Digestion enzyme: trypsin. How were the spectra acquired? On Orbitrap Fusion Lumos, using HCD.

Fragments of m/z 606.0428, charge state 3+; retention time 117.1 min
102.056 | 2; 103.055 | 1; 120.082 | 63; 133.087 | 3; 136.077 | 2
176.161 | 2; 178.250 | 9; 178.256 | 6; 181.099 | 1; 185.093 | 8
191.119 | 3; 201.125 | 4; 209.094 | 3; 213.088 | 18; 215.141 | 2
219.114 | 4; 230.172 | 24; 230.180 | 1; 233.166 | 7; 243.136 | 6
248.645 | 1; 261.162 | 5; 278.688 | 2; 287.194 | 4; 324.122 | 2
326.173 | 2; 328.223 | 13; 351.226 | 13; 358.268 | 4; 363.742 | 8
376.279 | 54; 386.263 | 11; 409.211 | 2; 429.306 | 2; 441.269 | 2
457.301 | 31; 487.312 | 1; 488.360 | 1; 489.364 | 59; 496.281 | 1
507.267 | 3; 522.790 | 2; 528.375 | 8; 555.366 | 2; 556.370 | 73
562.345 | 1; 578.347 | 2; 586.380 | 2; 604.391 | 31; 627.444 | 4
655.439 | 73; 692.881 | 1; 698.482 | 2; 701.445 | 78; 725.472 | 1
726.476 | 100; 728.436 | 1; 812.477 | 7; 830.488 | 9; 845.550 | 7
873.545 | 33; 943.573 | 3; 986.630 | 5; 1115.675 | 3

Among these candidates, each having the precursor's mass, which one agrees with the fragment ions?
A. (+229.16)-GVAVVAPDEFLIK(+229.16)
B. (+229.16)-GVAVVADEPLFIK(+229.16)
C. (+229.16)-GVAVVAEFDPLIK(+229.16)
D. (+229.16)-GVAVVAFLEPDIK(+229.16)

Answer: D

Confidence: 0.99
What each peak is: 726.476 (b6+); 701.445 (y4+); 655.439 (b5+); 556.370 (b4+); 120.082 (F immonium); 489.364 (y2+); 376.279 (y1+); 873.545 (b7+); 604.391 (y3+); 457.301 (b3+); 230.172 (cleaved tag); 213.088 (int(PD)); 351.226 (y4++); 386.263 (b2+); 830.488 (y5+); 528.375 (a4+); 185.093 (int(PD-CO)); 812.477 (y5-H2O+); 233.166 (int(FL-CO)); 845.550 (a7+); 243.136 (int(LE)); 261.162 (int(FL)); 986.630 (b8+); 219.114 (int(AF)); 627.444 (a5+); 287.194 (b1+); 358.268 (a2+); 1115.675 (b9+); 943.573 (y6+); 191.119 (int(AF-CO)); 429.306 (a3+); 215.141 (int(LE-CO)); 698.482 (a6+); 102.056 (E immonium); 586.380 (y3-H2O+); 326.173 (int(PDI))